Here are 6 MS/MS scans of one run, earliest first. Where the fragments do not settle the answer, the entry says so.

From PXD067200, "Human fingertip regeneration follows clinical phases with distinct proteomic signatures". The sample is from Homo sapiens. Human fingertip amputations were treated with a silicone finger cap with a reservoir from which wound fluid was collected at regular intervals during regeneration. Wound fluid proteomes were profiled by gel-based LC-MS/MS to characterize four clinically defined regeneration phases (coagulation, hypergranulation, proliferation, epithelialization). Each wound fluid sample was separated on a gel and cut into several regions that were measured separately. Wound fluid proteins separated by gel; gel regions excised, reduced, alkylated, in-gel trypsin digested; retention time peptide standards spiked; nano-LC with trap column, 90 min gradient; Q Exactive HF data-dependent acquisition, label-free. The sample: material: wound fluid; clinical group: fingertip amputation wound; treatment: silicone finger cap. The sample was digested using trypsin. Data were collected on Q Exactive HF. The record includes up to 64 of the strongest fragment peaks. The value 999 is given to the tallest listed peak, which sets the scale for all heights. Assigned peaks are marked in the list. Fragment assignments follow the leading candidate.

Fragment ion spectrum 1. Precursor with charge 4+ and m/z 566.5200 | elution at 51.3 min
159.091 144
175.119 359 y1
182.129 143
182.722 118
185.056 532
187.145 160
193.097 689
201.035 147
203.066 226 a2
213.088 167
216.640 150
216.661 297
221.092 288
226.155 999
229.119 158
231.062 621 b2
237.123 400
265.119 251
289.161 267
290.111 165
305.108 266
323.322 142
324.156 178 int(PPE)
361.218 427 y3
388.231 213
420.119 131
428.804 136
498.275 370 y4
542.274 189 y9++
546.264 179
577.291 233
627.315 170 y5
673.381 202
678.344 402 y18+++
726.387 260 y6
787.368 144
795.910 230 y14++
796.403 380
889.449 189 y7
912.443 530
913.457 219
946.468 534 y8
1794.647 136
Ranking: {"DDGC[Carbamidomethyl]PKPPEIAHGYVEHSVR": "almost certain, 99%"}
Modifications: carbamidomethylation on C4 | Formula: C97H147N29O32S | Calculated monoisotopic mass: 2262.0488 Da | Cleavages seen: 10 of 19 | Protein match: Haptoglobin (HP, P00738) | Order not shown by the fragments: G3-K6, P7-A11, S18-V19

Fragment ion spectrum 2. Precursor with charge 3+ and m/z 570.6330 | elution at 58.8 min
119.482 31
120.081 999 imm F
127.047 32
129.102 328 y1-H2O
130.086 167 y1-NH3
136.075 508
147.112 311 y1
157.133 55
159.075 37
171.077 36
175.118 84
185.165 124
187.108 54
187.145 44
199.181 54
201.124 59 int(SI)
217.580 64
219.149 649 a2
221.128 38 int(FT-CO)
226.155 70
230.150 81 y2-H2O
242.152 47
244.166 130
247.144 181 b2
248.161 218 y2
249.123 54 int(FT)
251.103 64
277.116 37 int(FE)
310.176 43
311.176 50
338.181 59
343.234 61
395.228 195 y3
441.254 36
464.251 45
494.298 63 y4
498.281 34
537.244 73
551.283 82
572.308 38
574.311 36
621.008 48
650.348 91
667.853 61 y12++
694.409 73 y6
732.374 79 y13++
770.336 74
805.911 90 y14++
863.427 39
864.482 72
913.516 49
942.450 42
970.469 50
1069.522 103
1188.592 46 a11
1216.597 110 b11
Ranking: {"VFEGNRPTN[Deamidated]SIVFTK": "about even, 50%", "VFEGN[Deamidated]RPTNSIVFTK": "about even, 45%"}
These differ only in where the modification sits.
Protein match: Glucose-6-phosphate isomerase (GPI, P06744)

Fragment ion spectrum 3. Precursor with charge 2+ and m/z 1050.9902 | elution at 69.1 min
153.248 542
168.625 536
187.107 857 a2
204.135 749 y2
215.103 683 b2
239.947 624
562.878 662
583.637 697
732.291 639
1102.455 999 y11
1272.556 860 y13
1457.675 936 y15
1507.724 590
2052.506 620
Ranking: {"DVATGSLGQGLGAAC[Carbamidomethyl]GM[Oxidation]AYTGK": "about even, 60%"}

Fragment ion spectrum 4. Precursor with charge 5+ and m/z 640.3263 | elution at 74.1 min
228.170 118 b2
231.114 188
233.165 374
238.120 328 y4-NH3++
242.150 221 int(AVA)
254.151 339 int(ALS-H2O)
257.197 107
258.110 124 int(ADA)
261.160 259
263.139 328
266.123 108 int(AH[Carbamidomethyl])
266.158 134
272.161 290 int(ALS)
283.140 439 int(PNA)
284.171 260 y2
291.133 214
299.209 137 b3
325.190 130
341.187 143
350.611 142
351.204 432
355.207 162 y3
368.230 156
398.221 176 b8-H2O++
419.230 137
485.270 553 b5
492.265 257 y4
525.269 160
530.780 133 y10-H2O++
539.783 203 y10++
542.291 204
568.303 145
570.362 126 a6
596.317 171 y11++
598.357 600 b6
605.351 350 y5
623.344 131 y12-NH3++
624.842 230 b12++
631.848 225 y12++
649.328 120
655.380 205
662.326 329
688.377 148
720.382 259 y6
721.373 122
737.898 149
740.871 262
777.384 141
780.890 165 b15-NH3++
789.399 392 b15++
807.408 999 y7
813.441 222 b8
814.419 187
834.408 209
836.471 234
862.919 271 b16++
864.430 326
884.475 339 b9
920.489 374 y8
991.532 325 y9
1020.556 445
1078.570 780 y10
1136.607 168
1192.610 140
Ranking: {"KVADALTNAVAH[Carbamidomethyl]VDDM[Oxidation]PNALSALSDLHAHK": "more likely than not, 65%"}

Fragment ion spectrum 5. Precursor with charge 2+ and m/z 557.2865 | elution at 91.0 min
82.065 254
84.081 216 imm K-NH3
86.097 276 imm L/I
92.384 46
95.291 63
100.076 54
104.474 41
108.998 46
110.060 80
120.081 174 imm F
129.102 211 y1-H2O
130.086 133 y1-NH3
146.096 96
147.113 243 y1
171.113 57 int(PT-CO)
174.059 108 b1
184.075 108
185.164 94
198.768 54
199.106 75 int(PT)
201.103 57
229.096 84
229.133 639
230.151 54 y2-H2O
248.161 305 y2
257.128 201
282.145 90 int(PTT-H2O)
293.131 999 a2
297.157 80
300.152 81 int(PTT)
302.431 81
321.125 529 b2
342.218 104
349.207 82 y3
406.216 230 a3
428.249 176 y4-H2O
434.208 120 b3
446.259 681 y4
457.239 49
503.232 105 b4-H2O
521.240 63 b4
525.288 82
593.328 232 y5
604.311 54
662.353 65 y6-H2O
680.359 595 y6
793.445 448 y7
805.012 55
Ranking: {"[Acetyl]-MFLSFPTTK": "highly likely, 90%"}
Modifications: acetylation on the N-terminus | Formula: C53H80N10O14S | Calculated monoisotopic mass: 1112.5576 Da | Cleavages seen: 8 of 8 | Order not shown by the fragments: none

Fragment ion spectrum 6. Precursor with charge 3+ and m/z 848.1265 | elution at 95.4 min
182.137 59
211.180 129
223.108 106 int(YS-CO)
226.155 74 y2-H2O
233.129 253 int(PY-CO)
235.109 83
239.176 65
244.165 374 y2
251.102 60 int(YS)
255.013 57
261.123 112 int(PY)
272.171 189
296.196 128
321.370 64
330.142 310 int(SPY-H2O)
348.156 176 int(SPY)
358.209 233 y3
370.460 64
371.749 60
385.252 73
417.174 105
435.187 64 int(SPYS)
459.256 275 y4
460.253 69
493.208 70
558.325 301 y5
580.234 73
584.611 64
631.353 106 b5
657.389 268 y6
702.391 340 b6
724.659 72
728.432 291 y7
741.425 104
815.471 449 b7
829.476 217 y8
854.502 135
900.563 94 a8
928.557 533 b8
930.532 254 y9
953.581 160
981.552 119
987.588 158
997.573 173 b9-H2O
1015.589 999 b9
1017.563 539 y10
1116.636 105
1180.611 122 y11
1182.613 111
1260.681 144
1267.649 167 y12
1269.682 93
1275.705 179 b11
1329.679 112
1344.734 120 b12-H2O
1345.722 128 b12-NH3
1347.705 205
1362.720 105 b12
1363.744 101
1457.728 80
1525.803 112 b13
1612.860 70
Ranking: {"[Delta:H(2)C(2)]-RYTIAALLSPYSYSTTAVVTNPK": "less likely, 30%"}